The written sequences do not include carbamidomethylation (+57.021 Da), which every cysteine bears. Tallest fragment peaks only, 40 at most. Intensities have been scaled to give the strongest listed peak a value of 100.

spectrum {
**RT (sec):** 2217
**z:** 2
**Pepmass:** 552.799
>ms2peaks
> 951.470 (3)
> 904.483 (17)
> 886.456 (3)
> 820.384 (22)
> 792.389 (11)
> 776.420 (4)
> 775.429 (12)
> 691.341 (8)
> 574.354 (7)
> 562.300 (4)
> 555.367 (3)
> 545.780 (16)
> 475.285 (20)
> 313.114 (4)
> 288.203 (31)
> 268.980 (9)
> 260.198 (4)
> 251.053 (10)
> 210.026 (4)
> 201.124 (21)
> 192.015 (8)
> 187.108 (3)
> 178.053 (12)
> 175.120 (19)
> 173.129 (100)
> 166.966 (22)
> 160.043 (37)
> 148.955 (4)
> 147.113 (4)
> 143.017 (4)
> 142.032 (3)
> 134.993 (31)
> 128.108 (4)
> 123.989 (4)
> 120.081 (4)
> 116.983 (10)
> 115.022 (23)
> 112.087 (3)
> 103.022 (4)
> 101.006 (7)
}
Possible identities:
1) SIESNVSQIK (secure)
Modified residues: none; Molecular formula: C46H81N13O18; Monoisotopic mass: 1103.5823 Da; Intensity explained: 36%; Backbone bonds with an ion: 6 of 9; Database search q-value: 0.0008; Protein match: Kinesin-like protein KIF20B (Kif20b, Q80WE4); Location: 927-936; Residues the ladder does not order: S1-I2, S4-N5, S7-Q8
Labelled peaks:
147.11 y1
173.13 a2
201.12 b2
260.20 y2
475.29 y4
574.35 y5
775.43 y7
886.46 y8-H2O
904.48 y8

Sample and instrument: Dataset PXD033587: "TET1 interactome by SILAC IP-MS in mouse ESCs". Taxonomy: Mus musculus. Cleavage enzyme: trypsin. Spectra were recorded on LTQ Orbitrap Velos using HCD fragmentation.